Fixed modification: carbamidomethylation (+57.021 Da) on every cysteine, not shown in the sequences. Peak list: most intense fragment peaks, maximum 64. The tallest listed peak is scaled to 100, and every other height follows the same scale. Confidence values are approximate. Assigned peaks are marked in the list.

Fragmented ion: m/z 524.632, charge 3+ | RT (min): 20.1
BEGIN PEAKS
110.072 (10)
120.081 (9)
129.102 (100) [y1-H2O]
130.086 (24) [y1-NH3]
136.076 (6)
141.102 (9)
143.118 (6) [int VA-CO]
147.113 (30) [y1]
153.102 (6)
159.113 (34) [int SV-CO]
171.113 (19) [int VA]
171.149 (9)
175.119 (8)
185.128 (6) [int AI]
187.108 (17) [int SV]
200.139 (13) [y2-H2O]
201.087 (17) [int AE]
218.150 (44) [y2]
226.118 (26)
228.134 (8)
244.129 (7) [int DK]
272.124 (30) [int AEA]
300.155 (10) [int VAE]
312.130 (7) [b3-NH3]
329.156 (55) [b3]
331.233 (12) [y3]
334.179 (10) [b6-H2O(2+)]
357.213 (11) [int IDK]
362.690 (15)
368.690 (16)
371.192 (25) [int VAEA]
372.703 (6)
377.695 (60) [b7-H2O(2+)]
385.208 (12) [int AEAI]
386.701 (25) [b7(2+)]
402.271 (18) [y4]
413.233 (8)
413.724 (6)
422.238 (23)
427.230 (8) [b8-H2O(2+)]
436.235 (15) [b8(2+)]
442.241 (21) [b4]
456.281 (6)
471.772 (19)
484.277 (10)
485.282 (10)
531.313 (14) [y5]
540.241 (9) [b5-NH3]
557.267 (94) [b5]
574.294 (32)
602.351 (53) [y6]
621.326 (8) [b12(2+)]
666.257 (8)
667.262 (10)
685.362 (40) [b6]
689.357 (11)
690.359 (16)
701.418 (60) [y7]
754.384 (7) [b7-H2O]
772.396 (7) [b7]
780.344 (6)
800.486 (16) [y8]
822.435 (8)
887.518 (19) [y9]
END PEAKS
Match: RGDIDKSVVAEAIAK - 99%
Calculated mass: 1570.8679 Da | Explained intensity: 76% | Bonds covered: 12 of 14 | Protein match: Pyruvate dehydrogenase E1 component (aceE, B6ELF6) | Protein positions: 860-874 | Species: Aliivibrio salmonicida | Precursor neutral mass: 1570.874 Da

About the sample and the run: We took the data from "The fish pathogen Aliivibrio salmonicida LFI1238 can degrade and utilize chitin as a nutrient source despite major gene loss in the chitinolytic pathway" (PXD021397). Origin (species): Aliivibrio salmonicida LFI1238. Experimental condition: strain: LFI1238; medium: minimal medium with 1% beta-chitin as sole carbon source; time: mid-exponential phase. Protease: trypsin. For these measurements the instrument was Q Exactive and fragmentation was done by HCD.